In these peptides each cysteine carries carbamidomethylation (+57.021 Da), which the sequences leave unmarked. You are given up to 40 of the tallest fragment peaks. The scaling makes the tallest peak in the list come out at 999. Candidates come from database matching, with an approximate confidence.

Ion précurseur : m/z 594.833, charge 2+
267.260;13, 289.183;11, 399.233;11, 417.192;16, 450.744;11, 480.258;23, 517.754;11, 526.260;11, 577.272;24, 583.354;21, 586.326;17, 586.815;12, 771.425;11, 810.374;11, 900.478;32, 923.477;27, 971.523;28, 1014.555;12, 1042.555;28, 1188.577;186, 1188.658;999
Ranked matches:
* RIEAITSEAAK (high)
Mods: none; Elemental formula: C50H89N15O18; Calculated mass: 1187.6510 Da; Bonds covered: 6 of 10; Source protein: Alanine--tRNA ligase (alaS, A5FIP9); Organism: Flavobacterium johnsoniae; Observed mass: 1187.651 Da
Fragment ions:
| m/z | ion |
|---|---|
| 289.183 | y3 |
| 399.233 | b3 |
| 450.744 | b8^2 |
| 583.354 | b5 |
| 586.326 | precursor-NH3^2 |
| 771.425 | b7 |
| 900.478 | b8 |
| 971.523 | b9 |
| 1014.555 | y10-H2O |
| 1042.555 | b10 |
| 1188.658 | precursor |

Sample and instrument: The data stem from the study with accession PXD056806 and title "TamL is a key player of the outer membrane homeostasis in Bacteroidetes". Source organism: Flavobacterium johnsoniae. Recorded for this sample: medium: CYE medium. Proteolytic enzyme: trypsin. Source instrument: timsTOF Pro.